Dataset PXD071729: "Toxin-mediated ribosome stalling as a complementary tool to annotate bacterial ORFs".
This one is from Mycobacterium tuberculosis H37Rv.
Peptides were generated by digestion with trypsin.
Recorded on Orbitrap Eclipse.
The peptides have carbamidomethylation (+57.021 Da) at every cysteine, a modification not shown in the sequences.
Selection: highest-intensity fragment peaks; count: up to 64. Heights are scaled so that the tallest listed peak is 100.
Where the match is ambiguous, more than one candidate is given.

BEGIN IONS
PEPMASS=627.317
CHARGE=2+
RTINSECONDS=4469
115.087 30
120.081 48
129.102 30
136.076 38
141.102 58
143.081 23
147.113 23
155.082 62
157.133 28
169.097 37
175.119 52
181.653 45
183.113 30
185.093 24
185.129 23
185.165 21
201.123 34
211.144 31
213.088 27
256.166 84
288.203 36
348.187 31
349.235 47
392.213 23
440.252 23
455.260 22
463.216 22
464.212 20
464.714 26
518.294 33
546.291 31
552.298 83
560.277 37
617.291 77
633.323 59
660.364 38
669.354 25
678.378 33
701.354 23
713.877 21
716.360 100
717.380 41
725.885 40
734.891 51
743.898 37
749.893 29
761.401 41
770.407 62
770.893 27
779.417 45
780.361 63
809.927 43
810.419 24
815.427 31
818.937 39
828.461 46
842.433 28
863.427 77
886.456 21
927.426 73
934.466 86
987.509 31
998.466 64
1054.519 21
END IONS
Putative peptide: AALAFM(ox)DTELR
ID confidence: high
Mods: oxidation on M6; Molecular formula: C54H88N14O18S; Monoisotopic mass: 1252.6122 Da; Bonds covered: 8 of 10; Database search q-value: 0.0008; Taxon: Mycobacterium tuberculosis; Order not fixed by the main ion series: T8-E9
Fragment matches: y6-CH4SO = 716.360, y8-CH4SO = 934.466, b3 = 256.166, y7-CH4SO = 863.427, y7 = 927.426, y8 = 998.466, y6 = 780.361, y5 = 633.323, y1 = 175.119, immonium F = 120.081, y2 = 288.203, y4 = 518.294, a2 = 115.087, b2 = 143.081, y7^2+ = 464.212